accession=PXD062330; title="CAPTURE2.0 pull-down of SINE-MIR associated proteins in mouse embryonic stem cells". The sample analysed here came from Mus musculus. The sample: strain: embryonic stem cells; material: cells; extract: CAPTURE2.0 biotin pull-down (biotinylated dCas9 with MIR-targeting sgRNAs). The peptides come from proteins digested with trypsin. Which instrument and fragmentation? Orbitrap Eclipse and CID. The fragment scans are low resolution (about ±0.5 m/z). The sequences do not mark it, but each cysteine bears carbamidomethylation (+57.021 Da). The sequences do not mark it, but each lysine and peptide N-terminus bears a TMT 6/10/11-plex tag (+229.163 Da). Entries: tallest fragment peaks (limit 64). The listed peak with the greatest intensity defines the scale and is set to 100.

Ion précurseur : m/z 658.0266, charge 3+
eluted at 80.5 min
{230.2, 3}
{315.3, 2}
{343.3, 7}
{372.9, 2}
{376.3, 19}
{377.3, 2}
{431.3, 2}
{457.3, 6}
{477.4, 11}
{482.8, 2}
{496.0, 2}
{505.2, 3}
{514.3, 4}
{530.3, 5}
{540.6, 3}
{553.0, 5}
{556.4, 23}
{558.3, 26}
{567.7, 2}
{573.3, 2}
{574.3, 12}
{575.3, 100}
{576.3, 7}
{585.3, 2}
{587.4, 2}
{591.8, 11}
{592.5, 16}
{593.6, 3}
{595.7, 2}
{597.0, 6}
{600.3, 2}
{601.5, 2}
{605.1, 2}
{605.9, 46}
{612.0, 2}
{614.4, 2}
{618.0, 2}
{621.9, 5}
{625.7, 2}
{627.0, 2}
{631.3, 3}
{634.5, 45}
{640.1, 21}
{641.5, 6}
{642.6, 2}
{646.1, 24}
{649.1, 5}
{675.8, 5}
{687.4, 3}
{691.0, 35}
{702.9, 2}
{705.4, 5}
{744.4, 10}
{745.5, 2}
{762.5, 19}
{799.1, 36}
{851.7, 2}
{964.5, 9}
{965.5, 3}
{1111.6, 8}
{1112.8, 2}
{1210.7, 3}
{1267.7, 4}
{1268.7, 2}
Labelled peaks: 376.3 (y1); 431.3 (y6++); 477.4 (y2); 482.8 (b6++); 556.4 (b7++); 574.3 (y3-H2O); 575.3 (y3-NH3); 576.3 (y3-NH3 M+1); 592.5 (y3); 593.6 (y3 M+1); 605.9 (b8++); 634.5 (b9++); 691.0 (b10++); 744.4 (y5-H2O); 762.5 (y5); 799.1 (b12++); 964.5 (b6); 965.5 (b6 M+1); 1111.6 (b7); 1210.7 (b8); 1267.7 (b9); 1268.7 (b9 M+1)
Match: FEDTLEFVGIDTK
Probability correct: 99%
Other candidates: nothing close
Modifications: only the fixed ones
Mass error: -1.4 ppm
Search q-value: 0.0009
Taxon: Mus musculus
Precursor neutral mass: 1971.058 Da
Stretches of unproven order: F1-E6